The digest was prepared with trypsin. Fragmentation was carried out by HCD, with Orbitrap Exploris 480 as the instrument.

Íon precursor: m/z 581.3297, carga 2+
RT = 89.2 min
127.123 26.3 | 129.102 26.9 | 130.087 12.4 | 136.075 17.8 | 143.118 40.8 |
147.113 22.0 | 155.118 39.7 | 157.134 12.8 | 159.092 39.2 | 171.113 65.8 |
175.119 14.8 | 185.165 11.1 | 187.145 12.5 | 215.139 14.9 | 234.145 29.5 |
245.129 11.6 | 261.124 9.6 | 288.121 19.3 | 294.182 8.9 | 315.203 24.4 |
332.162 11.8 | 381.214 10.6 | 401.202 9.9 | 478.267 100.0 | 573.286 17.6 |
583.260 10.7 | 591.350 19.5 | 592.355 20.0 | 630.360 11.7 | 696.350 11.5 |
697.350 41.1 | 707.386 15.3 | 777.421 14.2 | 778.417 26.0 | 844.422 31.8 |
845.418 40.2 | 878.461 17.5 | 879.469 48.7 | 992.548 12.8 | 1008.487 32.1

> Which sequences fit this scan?
VAITADIPFSK
Reliability: 0.99
Competing matches: none found

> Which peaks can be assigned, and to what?
147.113 -> y_1 | 234.145 -> y_2 | 381.214 -> y_3 | 478.267 -> y_4 | 591.350 -> y_5 | 777.421 -> y_7 | 878.461 -> y_8 | 171.113 -> b_2 | 129.102 -> y_1-H2O | 130.087 -> y_1-NH3 | 143.118 -> a_2 | 288.121 -> internal TAD | 332.162 -> internal PFS | 401.202 -> internal ITAD

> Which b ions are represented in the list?
b2.

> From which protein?
Large ribosomal subunit protein eL22 (RpL22, Q5UAR7), residues 89 to 99.